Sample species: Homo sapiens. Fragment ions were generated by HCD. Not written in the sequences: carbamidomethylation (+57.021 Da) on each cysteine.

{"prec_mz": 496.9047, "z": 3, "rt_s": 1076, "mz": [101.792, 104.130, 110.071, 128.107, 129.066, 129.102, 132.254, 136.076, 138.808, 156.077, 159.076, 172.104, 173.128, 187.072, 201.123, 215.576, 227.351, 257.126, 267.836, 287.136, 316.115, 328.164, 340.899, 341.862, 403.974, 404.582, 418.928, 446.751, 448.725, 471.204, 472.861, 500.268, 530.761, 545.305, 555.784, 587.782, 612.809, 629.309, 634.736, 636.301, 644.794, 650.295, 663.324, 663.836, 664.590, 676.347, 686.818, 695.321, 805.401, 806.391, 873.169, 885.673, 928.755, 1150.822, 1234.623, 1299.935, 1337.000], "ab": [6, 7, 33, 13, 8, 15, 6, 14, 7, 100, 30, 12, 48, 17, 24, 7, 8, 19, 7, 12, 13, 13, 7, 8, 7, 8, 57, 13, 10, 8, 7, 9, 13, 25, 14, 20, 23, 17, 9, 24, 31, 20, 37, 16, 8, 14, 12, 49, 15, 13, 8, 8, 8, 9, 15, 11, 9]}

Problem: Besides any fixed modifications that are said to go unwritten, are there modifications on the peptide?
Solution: Yes (oxidation on M5).

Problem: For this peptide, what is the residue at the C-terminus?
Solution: Histidine [H].

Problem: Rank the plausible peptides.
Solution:
- VTNNM(ox)QRPGFATH: 99%

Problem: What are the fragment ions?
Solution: y1+ (156.077); y2+ (257.126); y2++ (129.066); y3+ (328.164); y6+ (629.309); y9++ (530.761); y10++ (587.782); y11++ (644.794); y12++ (695.321); b2+ (201.123); y8-NH3++ (448.725); y12-CH4SO++ (663.324); y12-NH3++ (686.818); a2+ (173.128); immonium H (110.071)

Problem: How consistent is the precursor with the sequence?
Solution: The calculated m/z equals 496.9053; accordingly, the error equals -1.1 ppm.